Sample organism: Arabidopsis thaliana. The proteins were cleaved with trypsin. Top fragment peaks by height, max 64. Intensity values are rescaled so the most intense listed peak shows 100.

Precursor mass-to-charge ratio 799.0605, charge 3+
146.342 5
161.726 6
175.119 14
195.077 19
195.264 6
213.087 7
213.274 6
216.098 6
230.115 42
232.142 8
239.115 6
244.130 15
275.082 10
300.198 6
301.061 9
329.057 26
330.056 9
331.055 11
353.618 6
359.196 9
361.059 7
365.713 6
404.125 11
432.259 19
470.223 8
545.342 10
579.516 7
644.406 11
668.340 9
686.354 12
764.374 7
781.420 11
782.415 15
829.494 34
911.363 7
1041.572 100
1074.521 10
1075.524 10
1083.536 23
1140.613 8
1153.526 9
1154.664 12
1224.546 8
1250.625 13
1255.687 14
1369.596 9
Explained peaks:
  175.119 y1
  213.087 b2-17
  230.115 b2
  232.142 y2
  239.115 internal HT
  275.082 internal NC(cam)
  404.125 internal NC(cam)E
  432.259 y4
  545.342 y5
  644.406 y6
  829.494 y8
  1041.572 y10
  1074.521 y19-18^2
  1083.536 y19^2
  1154.664 y11
Candidate: TQNC(cam)EIEQHTLPDGQVISIGR (near certain, 99%)
Formula: C99H163N31O36S
Calculated monoisotopic mass: 2394.1598 Da
Mass error: -0.0 ppm
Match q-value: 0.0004
Protein match: Actin-related protein 7 (ARP7, Q8L4Y5)
Location: 215-235
Protein's organism: Arabidopsis thaliana
Observed mass: 2394.160 Da